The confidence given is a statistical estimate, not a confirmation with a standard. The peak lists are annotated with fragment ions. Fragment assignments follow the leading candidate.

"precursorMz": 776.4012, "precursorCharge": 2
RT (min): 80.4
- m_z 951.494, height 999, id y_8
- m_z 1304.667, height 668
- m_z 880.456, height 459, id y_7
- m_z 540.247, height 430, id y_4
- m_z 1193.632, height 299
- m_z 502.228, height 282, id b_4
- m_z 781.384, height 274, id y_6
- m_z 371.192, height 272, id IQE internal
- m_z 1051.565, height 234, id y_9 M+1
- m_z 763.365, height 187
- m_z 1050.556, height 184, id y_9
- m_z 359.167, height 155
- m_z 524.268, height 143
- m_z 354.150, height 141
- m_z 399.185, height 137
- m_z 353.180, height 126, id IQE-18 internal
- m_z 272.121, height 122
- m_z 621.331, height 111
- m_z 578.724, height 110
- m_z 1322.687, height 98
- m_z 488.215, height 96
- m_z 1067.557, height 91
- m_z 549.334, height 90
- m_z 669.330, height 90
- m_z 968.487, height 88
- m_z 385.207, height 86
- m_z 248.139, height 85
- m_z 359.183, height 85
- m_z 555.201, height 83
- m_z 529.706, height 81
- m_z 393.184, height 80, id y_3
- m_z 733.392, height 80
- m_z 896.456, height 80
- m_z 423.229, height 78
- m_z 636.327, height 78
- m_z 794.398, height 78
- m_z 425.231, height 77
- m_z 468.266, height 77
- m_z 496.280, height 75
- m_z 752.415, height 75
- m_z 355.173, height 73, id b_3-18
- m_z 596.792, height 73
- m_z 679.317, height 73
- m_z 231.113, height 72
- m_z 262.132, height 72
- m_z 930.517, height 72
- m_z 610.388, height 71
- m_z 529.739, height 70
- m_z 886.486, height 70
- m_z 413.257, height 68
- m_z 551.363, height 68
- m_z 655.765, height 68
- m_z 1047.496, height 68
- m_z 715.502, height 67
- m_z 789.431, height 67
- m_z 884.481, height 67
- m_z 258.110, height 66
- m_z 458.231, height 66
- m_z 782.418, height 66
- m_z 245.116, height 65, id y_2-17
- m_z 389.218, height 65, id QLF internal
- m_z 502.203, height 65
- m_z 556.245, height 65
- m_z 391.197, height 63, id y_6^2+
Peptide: MIQEVAVQLFMDK
Estimated confidence: 99%
Next best: none
Mods: none
Molecular formula: C69H114N16O20S2
Theoretical neutral mass: 1550.7837 Da
Error: +2.7 ppm
Share of listed intensity explained: 41%
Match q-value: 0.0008
Neutral mass: 1550.788 Da
Residues the ladder does not order: M1-E4, Q8-L9, M11-K13

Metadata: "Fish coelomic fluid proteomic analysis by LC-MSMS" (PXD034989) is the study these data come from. Digest: trypsin. Analysis was carried out on timsTOF Pro.